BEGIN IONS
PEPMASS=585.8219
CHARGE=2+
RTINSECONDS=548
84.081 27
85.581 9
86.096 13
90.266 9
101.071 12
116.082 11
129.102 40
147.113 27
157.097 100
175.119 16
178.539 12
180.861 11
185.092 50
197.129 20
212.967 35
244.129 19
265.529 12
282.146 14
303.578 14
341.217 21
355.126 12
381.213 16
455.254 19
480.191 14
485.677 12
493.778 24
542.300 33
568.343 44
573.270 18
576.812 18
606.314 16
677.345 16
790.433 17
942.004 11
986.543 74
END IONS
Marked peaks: 147.11 is y1 +K, 606.31 is y5, 677.35 is y6 +A, 790.43 is y7 +I, 986.54 is y9 +PV, 493.78 is y9²⁺, 542.30 is y10²⁺ +P, 185.09 is b2 +SP, 282.15 is b3 +P, 381.21 is b4 +V, 129.10 is y1-H2O, 157.10 is a2, 576.81 is prec-H2O²⁺, 197.13 is internal PV, 84.08 is K-NH3 immonium, 86.10 is L/I immonium, 101.07 is Q immonium
Best candidate: SPPVIAHGQHK - confident
Modified residues: none
Formula: C52H83N17O14
Precursor mass error: -1.1 ppm
Species: Bos taurus
Precursor neutral mass: 1169.629 Da
Residues the ladder does not order: H7-H10

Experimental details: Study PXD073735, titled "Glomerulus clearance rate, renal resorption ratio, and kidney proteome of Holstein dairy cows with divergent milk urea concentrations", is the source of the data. Sample from Bos taurus. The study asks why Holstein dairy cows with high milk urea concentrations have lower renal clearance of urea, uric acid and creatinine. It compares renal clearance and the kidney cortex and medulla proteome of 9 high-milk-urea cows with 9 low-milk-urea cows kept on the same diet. Sample details: strain: German Holstein; material: kidney cortex and medulla; medium: total mixed ration, 15% crude protein. The proteins underwent trypsin digestion. Instrument used: Q Exactive HF.